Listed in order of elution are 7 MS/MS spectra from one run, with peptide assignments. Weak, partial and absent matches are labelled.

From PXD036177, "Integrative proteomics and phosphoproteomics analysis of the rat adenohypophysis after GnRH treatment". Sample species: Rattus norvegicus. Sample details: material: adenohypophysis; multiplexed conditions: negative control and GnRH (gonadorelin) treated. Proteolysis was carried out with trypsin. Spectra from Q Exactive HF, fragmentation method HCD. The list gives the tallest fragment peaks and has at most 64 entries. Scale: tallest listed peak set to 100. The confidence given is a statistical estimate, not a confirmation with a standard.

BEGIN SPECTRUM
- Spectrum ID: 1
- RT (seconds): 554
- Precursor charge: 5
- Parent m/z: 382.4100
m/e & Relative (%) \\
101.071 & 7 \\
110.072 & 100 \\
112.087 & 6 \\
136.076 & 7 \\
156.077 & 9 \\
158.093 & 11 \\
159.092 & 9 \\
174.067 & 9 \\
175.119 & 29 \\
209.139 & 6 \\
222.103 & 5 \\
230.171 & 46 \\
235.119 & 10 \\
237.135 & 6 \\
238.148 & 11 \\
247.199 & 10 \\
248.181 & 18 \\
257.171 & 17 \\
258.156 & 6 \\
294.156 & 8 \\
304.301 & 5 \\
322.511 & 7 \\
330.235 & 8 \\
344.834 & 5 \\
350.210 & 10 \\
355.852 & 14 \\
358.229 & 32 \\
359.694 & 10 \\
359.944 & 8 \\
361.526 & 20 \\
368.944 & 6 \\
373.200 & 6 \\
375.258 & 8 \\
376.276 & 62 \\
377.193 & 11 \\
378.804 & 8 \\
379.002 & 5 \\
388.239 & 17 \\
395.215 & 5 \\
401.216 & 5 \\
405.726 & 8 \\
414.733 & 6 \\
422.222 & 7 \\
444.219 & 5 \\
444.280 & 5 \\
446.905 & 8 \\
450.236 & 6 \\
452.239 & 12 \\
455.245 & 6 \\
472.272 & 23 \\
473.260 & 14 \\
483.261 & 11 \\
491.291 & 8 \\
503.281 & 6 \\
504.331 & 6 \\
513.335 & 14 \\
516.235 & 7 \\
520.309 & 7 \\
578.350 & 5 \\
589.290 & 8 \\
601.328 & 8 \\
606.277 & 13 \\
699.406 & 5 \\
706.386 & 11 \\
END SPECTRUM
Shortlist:
* (+229.16)-QNPHHVHEWHK(+229.16) as its M+1 isotope | secure
Peak labels: immonium H = 110.072, y1 = 376.276, intact tag = 230.171, b1 = 358.229, b2 = 472.272, y2 2+ = 257.171, y2 = 513.335, y5 2+ = 483.261, b4 = 706.386, y3 2+ = 350.210, int PH = 235.119, immonium W = 159.092, p-NH3 5+ = 378.804, y8 3+ = 446.905, y7 2+ = 601.328, a1 = 330.235, y4-H2O 2+ = 405.726, immonium Q = 101.071, b5 2+ = 422.222, y5 3+ = 322.511, y4 2+ = 414.733, b2-NH3 = 455.245, int HV = 237.135, int HV-CO = 209.139, y7 3+ = 401.216, p-NH3 5+ M+1 = 379.002, a2 = 444.280

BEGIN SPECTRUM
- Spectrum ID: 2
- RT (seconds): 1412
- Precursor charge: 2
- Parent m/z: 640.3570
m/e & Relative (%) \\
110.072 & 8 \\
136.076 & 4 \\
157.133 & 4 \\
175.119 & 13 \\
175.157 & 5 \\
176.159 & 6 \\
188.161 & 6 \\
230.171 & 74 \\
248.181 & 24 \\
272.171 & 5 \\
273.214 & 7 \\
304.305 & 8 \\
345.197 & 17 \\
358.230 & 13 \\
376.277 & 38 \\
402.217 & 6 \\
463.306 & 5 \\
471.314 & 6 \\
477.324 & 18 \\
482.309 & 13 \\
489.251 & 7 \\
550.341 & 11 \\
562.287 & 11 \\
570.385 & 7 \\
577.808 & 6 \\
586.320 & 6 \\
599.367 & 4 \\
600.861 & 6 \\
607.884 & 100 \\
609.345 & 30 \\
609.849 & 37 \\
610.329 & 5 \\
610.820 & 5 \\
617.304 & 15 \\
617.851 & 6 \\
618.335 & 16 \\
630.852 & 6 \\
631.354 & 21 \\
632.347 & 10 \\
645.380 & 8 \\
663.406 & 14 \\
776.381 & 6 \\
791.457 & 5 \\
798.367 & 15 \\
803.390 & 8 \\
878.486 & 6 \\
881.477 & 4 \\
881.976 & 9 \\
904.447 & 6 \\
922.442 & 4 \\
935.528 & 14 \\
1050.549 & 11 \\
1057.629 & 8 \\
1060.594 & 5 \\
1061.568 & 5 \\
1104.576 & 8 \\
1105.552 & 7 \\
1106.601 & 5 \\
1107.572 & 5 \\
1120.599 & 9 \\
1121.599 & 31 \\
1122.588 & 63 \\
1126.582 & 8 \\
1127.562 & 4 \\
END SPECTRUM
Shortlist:
* (+229.16)-N(+0.98)GSQWTK(+229.16) | secure
Peak labels: intact tag = 230.171, y1 = 376.277, p-H2O 2+ = 631.354, y2 = 477.324, b1 = 345.197, b4 = 617.304, y6 = 935.528, y3 = 663.406, b5 = 803.390, y3-H2O = 645.380, b3 = 489.251, b2 = 402.217, y5 = 878.486, b6 = 904.447, y4 = 791.457

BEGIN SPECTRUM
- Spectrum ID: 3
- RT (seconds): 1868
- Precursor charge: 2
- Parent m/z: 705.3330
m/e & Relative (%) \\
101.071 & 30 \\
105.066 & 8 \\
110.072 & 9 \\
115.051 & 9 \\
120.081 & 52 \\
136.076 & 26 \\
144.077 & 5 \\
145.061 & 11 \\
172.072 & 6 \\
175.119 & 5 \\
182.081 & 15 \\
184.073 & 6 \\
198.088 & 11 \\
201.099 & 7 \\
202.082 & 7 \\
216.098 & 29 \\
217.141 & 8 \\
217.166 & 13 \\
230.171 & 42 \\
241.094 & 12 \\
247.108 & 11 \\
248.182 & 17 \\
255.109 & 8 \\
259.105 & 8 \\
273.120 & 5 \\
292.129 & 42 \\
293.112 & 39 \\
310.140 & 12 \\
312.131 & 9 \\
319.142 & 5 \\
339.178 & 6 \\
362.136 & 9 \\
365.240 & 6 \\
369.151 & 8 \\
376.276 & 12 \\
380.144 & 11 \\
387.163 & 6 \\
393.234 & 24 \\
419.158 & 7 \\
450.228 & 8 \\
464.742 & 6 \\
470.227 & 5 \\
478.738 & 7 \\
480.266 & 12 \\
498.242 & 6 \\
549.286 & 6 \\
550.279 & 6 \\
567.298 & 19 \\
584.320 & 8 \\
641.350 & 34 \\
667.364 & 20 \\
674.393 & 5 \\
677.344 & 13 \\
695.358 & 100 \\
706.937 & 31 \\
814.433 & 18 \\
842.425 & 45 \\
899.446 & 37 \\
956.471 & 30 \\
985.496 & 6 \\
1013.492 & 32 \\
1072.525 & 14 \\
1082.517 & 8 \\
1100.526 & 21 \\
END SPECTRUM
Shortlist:
* (+229.16)-YSSQFGGGSQY | secure
Peak labels: b4 = 695.358, immonium F = 120.081, b5 = 842.425, intact tag = 230.171, y2-H2O = 292.129, y2-NH3 = 293.112, b6 = 899.446, b8 = 1013.492, b7 = 956.471, immonium Q = 101.071, int SQ = 216.098, immonium Y = 136.076, b1 = 393.234, b9 = 1100.526, a4 = 667.364, b3 = 567.298, a5 = 814.433, y1 = 182.081, a9 = 1072.525, b4-H2O = 677.344, y2 = 310.140, b2 = 480.266, int GS = 145.061, int SQ-H2O = 198.088, y3-NH3 = 380.144, int GG = 115.051, b9-H2O = 1082.517, int GGGS = 259.105, int GSQ-H2O = 255.109, int GGS = 202.082, a1 = 365.240, int GGG = 172.072, a8 = 985.496, int GGS-H2O = 184.073, b3-H2O = 549.286, int FGGG = 319.142, int GSQ = 273.120

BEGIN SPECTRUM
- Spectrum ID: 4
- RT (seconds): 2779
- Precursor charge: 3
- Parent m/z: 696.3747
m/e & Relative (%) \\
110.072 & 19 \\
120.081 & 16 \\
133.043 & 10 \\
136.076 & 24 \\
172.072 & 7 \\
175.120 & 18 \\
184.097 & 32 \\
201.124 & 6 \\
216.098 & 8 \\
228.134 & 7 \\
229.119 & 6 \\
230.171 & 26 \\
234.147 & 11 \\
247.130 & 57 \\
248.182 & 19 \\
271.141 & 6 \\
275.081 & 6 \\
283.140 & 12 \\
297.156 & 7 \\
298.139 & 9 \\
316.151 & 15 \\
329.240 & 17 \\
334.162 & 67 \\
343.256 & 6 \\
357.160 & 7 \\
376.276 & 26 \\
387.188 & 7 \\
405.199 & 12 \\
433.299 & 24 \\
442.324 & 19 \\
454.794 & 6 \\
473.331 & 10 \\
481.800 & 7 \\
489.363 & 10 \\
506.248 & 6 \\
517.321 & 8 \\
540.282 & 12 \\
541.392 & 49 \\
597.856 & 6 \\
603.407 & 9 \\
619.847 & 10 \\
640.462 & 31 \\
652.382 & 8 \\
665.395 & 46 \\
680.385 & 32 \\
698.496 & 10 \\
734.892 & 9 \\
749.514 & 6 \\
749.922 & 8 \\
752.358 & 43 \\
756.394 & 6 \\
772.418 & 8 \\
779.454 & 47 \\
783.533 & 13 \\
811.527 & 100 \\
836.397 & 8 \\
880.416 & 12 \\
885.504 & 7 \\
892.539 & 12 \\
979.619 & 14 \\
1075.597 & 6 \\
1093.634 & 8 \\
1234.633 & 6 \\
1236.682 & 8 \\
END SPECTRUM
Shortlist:
* (+229.16)-VTSYVINSLQPDTTYR as its M+1 isotope | secure
Peak labels: b5 = 779.454, y6 = 752.358, b4 = 680.385, intact tag = 230.171, immonium Y = 136.076, y1 = 175.120, b1 = 329.240, y4 = 540.282, y7 = 880.416, b6 = 892.539, b3 = 517.321, b8-H2O = 1075.597

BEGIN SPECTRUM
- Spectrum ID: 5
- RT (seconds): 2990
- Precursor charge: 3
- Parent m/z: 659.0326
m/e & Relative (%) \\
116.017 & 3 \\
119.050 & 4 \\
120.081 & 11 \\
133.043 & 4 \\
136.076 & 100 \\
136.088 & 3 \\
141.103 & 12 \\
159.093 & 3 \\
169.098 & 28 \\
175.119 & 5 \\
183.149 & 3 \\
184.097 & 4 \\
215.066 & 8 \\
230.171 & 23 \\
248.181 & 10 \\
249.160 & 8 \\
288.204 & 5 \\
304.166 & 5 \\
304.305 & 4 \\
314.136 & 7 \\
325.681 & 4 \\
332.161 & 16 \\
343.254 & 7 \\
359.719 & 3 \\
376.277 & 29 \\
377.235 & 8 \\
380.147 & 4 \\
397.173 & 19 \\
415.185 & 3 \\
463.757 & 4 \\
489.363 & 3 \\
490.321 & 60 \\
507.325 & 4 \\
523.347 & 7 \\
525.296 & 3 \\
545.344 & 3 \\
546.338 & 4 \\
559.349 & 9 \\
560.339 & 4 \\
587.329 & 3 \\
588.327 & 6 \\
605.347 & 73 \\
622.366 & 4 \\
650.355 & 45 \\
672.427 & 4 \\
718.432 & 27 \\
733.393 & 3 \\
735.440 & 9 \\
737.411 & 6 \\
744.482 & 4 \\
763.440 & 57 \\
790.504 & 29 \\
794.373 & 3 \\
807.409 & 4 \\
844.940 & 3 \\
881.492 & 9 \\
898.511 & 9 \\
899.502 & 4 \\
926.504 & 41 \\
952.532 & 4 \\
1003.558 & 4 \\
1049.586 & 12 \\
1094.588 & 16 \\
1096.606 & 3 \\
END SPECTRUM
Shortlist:
* (+229.16)-FIC(+57.02)IYPAYLN(+0.98)NK(+229.16) | favoured
* (+229.16)-FIC(+57.02)IYPAYLNN(+0.98)K(+229.16) | outside chance
Peak labels for the first candidate: immonium Y = 136.076, y3 = 605.347, b2 = 490.321, b4 = 763.440, b3 = 650.355, b5 = 926.504, y1 = 376.277, int PA = 169.098, y4 = 718.432, intact tag = 230.171, b7 = 1094.588, int YPA = 332.161, y7 = 1049.586, int PA-CO = 141.103, immonium F = 120.081, y5 = 881.492, a4 = 735.440, a5 = 898.511, b1 = 377.235, a3 = 622.366, immonium C(cam) = 133.043, y6 = 952.532, y4 2+ = 359.719, y7 2+ = 525.296

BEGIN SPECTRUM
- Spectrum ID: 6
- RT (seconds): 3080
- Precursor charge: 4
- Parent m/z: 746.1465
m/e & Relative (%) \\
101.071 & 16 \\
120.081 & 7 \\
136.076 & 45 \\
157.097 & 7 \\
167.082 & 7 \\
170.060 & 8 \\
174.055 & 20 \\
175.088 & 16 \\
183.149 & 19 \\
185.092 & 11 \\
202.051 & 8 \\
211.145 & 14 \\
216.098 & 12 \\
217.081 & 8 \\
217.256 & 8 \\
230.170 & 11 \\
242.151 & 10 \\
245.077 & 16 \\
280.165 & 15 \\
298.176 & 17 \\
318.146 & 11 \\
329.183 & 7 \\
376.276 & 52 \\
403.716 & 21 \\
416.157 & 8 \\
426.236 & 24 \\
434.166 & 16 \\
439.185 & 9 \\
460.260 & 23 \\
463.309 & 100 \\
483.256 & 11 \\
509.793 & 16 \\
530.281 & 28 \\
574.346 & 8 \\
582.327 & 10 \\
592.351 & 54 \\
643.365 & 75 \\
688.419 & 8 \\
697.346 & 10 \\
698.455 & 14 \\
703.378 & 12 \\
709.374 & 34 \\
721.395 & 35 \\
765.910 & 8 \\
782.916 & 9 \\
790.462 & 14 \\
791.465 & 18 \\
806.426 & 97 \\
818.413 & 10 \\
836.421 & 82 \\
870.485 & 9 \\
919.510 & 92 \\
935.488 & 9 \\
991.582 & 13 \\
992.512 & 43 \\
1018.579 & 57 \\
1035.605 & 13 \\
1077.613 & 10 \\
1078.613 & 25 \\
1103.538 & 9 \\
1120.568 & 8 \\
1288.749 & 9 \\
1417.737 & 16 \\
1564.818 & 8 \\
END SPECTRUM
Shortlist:
* (+229.16)-GNEIYLVW(+31.99)SQLPSLQGVDEESK(+229.16) | probable
Peak labels: y2 = 463.309, b5 = 806.426, b6 = 919.510, y5 = 836.421, b4 = 643.365, b7 = 1018.579, y3 = 592.351, y1 = 376.276, immonium Y = 136.076, y7 = 992.512, y4 = 721.395, y11 2+ = 709.374, b3 = 530.281, int SQLP = 426.236, int LP-CO = 183.149, int LPS = 298.176, immonium Q = 101.071, int W(+31.99)SQ = 434.166, y11 = 1417.737, int DE = 245.077, int LPS-H2O = 280.165, int LP = 211.145, y4-H2O = 703.378, int SQ = 216.098, intact tag = 230.170, int PS = 185.092, int VW(+31.99) = 318.146, int PSLQG = 483.256, int PSLQGV = 582.327, int QL = 242.151, y5-H2O = 818.413, y6 = 935.488, y8-NH3 = 1103.538, int ES = 217.081, b11 = 1564.818, int W(+31.99)SQ-H2O = 416.157, y12 2+ = 765.910, y8 = 1120.568, y3-H2O = 574.346, int GV = 157.097, int SQL = 329.183, int PS-H2O = 167.082

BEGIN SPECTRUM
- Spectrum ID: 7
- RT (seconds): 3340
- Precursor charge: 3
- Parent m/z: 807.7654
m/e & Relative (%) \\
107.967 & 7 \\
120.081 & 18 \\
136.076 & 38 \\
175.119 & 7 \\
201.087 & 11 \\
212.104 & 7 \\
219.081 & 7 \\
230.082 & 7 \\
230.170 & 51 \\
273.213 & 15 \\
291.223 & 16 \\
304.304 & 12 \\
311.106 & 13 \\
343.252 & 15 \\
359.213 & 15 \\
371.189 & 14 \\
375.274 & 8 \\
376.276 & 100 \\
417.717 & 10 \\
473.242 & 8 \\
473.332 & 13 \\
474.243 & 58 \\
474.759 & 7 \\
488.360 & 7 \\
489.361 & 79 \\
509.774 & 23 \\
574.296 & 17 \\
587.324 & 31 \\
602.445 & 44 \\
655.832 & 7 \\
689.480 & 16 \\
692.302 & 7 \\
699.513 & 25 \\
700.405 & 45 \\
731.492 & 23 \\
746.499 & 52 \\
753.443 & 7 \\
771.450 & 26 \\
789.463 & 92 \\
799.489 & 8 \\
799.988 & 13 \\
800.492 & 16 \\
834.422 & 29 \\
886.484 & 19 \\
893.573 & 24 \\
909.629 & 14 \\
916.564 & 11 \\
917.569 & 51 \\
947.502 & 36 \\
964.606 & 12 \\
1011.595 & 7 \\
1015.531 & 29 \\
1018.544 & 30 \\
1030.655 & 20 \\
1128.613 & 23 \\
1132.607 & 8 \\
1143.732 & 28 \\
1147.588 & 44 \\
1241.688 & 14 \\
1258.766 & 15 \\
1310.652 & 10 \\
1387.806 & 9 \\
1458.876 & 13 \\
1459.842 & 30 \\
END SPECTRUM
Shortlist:
* (+229.16)-TVDW(+31.99)ALAEYM(+15.99)AFGSLLK(+229.16) | probable
Peak labels: y1 = 376.276, y2 = 489.361, y5 = 746.499, intact tag = 230.170, b8 = 1147.588, y3 = 602.445, immonium Y = 136.076, b6 = 947.502, b7 = 1018.544, b5 = 834.422, y6 = 893.573, immonium F = 120.081, y4 = 689.480, y7 = 964.606, b9 = 1310.652